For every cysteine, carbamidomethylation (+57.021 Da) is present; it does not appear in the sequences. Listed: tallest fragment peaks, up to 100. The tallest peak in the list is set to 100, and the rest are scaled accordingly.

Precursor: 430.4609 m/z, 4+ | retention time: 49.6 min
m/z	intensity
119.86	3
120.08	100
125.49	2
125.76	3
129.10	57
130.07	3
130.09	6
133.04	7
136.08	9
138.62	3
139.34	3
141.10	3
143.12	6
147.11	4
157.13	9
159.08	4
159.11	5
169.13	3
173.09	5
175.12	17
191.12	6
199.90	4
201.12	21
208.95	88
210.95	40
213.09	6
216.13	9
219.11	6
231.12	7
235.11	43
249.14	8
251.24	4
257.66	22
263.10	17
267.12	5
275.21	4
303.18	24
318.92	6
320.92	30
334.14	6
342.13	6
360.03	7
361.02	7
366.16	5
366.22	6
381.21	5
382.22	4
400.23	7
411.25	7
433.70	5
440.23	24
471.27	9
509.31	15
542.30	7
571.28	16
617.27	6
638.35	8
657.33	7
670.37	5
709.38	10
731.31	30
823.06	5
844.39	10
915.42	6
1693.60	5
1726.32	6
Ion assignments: y1 +R at 175.12 | y3 +AG at 303.18 | y4 +H at 440.23 | y5 +M at 571.28 | y6 +C at 731.31 | y6^2 at 366.16 | y7 +I at 844.39 | y8 +A at 915.42 | b3 +RKD at 400.23 | b4 +A at 471.27 | b5 +A at 542.30 | b6 +D at 657.33 | b3-H2O at 382.22 | int(ADF) at 334.14 | immonium F at 120.08 | immonium C(cam) at 133.04
Hits: {"RKDAADFAICMHAGR": "99%"}
Mods: only the fixed ones
Intensity explained: 33%
Backbone bonds with an ion: 11 of 14
Protein: E3 SUMO-protein ligase ZNF451 (ZNF451, Q9Y4E5)
Species: Homo sapiens
Neutral mass: 1717.814 Da

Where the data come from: The material is from Homo sapiens. The sample: material: cultured cells; fraction: HILIC fraction 13. Proteins were digested with trypsin. Acquired with HCD fragmentation.